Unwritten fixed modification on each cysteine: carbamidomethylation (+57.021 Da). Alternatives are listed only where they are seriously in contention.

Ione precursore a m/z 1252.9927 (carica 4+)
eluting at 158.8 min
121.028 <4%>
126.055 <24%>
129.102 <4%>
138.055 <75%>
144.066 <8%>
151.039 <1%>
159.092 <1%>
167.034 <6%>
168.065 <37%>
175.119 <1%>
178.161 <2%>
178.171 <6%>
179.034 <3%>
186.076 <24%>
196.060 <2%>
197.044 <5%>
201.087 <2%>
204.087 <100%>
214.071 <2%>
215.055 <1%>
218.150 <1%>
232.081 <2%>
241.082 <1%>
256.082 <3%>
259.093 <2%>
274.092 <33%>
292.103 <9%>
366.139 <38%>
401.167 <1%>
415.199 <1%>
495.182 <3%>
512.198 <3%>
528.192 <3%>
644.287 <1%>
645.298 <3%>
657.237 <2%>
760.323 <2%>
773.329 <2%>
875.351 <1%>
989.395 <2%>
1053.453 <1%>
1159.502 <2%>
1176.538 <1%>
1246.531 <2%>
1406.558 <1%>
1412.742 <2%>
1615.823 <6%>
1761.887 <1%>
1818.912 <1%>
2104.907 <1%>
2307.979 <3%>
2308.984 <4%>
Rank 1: LDWLGNCSGLNDDSYGYR, glycosylated (about 2903 Da of glycan, composition uncertain), taking the precursor as the M+1 isotope peak
Confidence: fairly confident, 90%
Alternatives: none
Assigned peaks: y1 = 175.119 | y5 = 645.298 | y6 = 760.323 | y7 = 875.351 | y8 = 989.395 | y10 = 1159.502 | y11 = 1246.531 | y12 = 1406.558 | b3 = 415.199 | HexNAc fragment oxonium = 138.055 | HexNAc fragment oxonium = 144.066 | HexNAc-2H2O oxonium = 168.065 | HexNAc-H2O oxonium = 186.076 | HexNAc oxonium = 204.087 | NeuAc-H2O oxonium = 274.092 | NeuAc oxonium = 292.103 | HexHexNAc oxonium = 366.139 | HexHexNAcFuc oxonium = 512.198 | Hex2HexNAc oxonium = 528.192 | HexHexNAcNeuAc oxonium = 657.237 | Y0 = 2104.907 | Y1 = 2307.979 | W immonium = 159.092 | Y1+i = 2308.984

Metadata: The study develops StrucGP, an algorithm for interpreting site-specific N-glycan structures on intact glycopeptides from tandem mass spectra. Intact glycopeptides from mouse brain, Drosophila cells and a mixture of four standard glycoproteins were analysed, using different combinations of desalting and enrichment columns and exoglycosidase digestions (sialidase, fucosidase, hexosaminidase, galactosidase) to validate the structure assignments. Sample conditions: organism: Mus musculus; material: brain; treatment: untreated; extract: C18 desalting, MAX then HILIC glycopeptide enrichment. The peptides come from proteins digested with trypsin. Fragmentation was carried out by HCD, with Orbitrap Fusion Lumos as the instrument.